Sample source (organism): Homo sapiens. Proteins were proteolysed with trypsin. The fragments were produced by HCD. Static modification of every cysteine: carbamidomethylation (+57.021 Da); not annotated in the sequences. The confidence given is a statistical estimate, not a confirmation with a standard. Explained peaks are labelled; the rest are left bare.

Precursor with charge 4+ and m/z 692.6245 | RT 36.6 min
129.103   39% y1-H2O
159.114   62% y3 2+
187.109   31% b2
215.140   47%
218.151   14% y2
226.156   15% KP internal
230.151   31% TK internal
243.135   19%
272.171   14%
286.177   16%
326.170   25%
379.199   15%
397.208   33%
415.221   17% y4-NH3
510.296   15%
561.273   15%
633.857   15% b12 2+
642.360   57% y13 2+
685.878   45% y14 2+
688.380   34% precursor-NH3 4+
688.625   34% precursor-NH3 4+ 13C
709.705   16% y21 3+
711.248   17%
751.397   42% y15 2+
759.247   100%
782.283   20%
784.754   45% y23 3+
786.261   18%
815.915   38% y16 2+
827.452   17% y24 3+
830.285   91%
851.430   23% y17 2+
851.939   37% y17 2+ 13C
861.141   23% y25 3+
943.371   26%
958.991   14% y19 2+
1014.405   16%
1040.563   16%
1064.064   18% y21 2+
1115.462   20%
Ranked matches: {"SVTKPKPLSQAEMSPAASAAIRNDVAK": "90%"}
Mods: none; Molecular formula: C118H203N35O39S; Monoisotopic mass: 2766.4698 Da; Precursor mass error: -0.3 ppm; Bond coverage: 12 of 26; Source protein: Interferon-inducible protein AIM2 (AIM2, O14862); Residues: 94-120; Precursor neutral mass: 2766.469 Da; Order not fixed by the main ion series: S1-V2, P5-K6, P7-L8, S9-Q10, P15-D24, A26-K27